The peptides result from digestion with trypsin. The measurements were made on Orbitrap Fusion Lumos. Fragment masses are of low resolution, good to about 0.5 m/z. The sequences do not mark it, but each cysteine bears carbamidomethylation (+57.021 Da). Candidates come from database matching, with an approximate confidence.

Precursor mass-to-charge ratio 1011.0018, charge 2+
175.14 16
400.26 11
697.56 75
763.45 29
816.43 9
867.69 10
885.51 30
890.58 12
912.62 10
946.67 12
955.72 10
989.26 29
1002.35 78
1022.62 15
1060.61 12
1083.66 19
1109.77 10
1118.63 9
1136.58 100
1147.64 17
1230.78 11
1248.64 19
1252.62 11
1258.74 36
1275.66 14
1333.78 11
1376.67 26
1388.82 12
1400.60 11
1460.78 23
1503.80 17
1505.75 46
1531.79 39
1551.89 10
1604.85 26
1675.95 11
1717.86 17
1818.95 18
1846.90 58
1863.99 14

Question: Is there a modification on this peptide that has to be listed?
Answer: Modifications to report: none.

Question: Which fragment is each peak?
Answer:
175.14: y1 +R
763.45: y6
1136.58: y9 +PFE
697.56: y11^2+ +TR
890.58: y15^2+
400.26: b5
885.51: b9
1258.74: b12 +PFE
1460.78: b14 +MA
1531.79: b15 +A
1717.86: b16 +W
1846.90: b17 +E
1118.63: y9-H2O
1275.66: y10-NH3
1376.67: y11-NH3
1505.75: y12-NH3
1604.85: y13-NH3
1503.80: a15
1818.95: a17
1002.35: prec-H2O^2+

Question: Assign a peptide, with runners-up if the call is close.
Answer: AGLSAVETRPFEMAAWER
Confidence: 99%
Alternative assignments: n/a

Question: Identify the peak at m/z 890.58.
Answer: You are looking at y15^2+ at m/z 890.58, which corresponds to the last 15 residues (SAVETRPFEMAAWER), charge 2+.

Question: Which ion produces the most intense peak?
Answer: The ion at m/z 1136.58 is y9, corresponding to the last 9 residues (PFEMAAWER), charge 1+.

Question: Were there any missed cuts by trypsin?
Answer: No, none.

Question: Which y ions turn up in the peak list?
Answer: y1, y6, y9, y11 and y15.